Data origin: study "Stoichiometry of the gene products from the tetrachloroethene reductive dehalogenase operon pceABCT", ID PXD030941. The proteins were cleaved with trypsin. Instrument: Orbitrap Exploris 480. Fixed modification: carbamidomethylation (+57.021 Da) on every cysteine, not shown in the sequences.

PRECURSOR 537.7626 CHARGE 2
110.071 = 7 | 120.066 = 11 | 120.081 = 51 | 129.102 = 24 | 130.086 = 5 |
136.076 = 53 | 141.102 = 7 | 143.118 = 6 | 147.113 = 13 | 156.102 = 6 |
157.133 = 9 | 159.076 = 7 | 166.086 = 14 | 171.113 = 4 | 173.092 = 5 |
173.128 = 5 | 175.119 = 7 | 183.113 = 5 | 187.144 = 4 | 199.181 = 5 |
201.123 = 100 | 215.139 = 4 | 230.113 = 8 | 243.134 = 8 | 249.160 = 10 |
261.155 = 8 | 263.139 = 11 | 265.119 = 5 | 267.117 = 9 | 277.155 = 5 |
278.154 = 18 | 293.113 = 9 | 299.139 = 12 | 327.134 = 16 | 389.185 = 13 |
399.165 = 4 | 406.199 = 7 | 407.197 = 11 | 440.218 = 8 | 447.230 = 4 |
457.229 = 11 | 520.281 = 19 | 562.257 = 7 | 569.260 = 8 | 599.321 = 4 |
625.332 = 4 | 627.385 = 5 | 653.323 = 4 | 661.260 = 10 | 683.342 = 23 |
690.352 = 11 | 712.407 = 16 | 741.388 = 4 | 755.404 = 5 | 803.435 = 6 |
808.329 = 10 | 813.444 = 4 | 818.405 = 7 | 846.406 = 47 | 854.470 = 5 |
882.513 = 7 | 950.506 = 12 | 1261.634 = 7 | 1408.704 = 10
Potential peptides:
* DIYYLEMK (very high, 99%)
Modified residues: none
Intensity explained: 46%
Bonds covered: 6 of 7
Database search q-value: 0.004
Precursor neutral mass: 1073.511 Da
Stretches of unproven order: D1-I2
Assigned peaks:
* 129.10 = y1-H2O
* 130.09 = y1-NH3
* 136.08 = imm(Y)
* 147.11 = y1
* 201.12 = a2
* 278.15 = y2
* 389.19 = y3-H2O
* 406.20 = internal YLE
* 407.20 = y3
* 440.22 = internal IYY
* 520.28 = y4
* 569.26 = internal YYLE
* 683.34 = y5
* 846.41 = y6